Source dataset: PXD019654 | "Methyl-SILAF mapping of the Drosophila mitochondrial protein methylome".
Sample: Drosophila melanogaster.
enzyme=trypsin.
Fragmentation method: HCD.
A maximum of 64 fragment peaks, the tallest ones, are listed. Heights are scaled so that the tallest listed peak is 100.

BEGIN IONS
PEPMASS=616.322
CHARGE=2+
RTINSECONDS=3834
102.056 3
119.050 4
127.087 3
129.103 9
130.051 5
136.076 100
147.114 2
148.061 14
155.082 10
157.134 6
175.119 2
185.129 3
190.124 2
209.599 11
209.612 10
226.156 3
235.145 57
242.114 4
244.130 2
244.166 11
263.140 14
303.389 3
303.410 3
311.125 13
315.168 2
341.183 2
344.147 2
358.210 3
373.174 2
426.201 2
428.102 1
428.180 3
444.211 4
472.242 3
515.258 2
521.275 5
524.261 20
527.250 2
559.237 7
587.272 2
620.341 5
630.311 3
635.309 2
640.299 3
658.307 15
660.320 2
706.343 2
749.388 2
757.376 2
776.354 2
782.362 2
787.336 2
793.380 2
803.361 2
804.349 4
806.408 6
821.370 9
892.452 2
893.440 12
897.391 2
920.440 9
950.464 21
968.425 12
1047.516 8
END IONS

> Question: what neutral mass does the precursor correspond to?
The calculation (m/z − 1.00728) × 2 returns 1230.629 Da.

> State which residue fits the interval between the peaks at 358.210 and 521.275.
It works out to 163.065, which fits tyrosine (Y) (residue mass 163.063).

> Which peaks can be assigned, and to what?
102.056 [immonium E], 127.087 [internal PG-CO], 129.103 [y1-H2O], 136.076 [immonium Y], 147.114 [y1], 155.082 [internal PG], 157.134 [a2], 185.129 [b2], 226.156 [y2-H2O], 235.145 [internal VY-CO], 242.114 [internal PGS], 244.166 [y2], 263.140 [internal VY], 341.183 [y3-NH3], 358.210 [y3], 373.174 [internal SGEV], 428.180 [internal PGSGE], 515.258 [y10-H2O++], 521.275 [y4], 524.261 [y10++], 527.250 [internal PGSGEV], 620.341 [y5], 749.388 [y6], 806.408 [y7], 893.440 [y8], 950.464 [y9], 1047.516 [y10]

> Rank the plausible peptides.
LAPGSGEVYNPK
How sure: very strong, 99%

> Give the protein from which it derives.
RE37361p (Sardh, Q8IGS5), residues 609 to 620; number of other genes with the same peptide: 1.

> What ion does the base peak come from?
mz=136.076; ion=immonium Y; description=the immonium ion of tyrosine